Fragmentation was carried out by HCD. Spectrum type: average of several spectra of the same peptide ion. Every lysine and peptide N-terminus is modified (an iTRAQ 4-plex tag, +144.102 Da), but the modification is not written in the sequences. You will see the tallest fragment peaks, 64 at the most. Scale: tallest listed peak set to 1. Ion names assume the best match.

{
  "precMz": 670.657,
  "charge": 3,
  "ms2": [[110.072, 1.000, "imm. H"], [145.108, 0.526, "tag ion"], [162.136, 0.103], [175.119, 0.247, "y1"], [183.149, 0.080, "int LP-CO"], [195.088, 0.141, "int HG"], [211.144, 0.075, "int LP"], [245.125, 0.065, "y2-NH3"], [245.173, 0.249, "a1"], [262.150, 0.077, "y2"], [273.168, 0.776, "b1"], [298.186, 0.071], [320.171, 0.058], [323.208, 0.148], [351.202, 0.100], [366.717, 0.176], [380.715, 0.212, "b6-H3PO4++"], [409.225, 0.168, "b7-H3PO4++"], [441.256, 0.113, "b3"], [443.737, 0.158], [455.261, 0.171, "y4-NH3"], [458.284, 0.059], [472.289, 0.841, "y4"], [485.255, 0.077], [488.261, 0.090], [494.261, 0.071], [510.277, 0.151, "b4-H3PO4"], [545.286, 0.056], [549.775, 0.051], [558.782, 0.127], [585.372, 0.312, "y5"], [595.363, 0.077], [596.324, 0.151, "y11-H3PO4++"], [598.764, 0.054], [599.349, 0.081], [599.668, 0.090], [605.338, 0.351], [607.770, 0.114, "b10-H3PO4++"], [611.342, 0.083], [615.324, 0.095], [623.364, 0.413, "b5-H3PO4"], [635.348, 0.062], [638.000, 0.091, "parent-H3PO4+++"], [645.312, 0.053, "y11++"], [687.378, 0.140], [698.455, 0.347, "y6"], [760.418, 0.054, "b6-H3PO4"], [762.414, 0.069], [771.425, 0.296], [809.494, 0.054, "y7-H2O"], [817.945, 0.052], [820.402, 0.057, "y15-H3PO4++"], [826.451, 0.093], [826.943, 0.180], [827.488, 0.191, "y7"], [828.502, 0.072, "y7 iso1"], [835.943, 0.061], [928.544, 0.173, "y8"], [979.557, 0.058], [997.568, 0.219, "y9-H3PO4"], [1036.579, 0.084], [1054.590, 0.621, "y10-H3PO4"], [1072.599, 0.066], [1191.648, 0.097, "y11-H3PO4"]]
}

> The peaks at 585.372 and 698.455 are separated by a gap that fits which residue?
The gap equals 113.083 and corresponds to leucine or isoleucine (L/I), which has a residue mass of 113.084.

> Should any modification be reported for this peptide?
Yes; phosphorylation on S4 and phosphorylation on S8.

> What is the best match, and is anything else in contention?
QPAS(ph)LHGS(ph)TELLPLSR
Estimated confidence: 0.95
Alternatives: -

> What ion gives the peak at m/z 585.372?
Ion y5 is the peak at m/z 585.372: the last 5 residues (LPLSR), charge 1+.